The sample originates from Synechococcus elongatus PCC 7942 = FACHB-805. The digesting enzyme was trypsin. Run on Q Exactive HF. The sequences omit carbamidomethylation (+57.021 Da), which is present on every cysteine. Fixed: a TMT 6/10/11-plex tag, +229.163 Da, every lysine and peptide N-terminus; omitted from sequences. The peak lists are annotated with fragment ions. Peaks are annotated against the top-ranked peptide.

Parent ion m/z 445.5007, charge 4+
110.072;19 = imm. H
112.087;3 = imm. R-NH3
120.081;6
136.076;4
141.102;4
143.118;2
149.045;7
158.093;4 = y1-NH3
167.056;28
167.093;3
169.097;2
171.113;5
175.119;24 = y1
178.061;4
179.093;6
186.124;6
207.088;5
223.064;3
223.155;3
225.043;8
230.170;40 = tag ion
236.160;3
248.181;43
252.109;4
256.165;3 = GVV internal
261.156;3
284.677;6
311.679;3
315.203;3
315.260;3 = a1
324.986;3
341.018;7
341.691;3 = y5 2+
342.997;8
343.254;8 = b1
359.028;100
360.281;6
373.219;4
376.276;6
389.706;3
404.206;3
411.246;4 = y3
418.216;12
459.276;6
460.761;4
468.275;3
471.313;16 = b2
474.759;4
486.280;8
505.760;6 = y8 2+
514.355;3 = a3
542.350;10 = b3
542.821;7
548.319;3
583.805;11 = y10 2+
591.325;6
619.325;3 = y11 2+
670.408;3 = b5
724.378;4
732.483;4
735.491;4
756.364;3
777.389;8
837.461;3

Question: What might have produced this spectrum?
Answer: LQAAGVVNDRDVHR (prob. 99%)

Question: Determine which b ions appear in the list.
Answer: b1, b2, b3 and b5.

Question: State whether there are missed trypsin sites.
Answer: 1 missed, following R10.